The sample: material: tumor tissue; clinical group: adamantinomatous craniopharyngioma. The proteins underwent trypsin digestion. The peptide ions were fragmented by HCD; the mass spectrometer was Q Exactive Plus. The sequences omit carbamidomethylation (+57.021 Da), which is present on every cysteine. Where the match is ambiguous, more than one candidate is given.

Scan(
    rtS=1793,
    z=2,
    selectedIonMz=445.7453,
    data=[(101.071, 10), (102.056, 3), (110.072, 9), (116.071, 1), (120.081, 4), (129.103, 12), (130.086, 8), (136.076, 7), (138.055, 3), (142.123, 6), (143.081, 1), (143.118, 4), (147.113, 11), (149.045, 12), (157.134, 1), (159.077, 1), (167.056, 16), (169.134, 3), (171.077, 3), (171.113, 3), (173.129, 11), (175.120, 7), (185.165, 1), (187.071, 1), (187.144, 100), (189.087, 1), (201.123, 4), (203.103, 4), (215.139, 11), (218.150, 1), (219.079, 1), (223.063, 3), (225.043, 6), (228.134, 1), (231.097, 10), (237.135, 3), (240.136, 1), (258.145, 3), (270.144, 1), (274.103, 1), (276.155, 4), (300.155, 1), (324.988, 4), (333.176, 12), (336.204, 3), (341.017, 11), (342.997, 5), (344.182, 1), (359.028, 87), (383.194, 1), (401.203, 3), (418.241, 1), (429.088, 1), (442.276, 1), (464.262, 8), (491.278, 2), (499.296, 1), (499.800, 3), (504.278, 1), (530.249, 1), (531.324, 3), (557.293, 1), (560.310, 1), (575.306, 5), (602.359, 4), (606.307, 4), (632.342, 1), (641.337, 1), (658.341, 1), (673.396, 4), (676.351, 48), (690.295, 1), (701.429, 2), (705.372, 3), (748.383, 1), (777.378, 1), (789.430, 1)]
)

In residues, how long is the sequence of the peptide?
It contains 8 residues.

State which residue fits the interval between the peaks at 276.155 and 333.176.
The spacing comes out at 57.021. That corresponds to glycine (G), residue mass 57.021.

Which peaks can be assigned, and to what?
y1 +K (147.113), y2 +E (276.155), y3 +G (333.176), y5 +EL (575.306), y6 +T (676.351), y7 +I (789.430), b2 +TI (215.139), y1-H2O (129.103), y1-NH3 (130.086), y2-H2O (258.145), y5-H2O (557.293), y6-H2O (658.341), a2 (187.144), ELG internal (300.155), ITE internal (344.182), TELG internal (401.203), immonium E (102.056)

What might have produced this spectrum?
- TITELGEK - 99%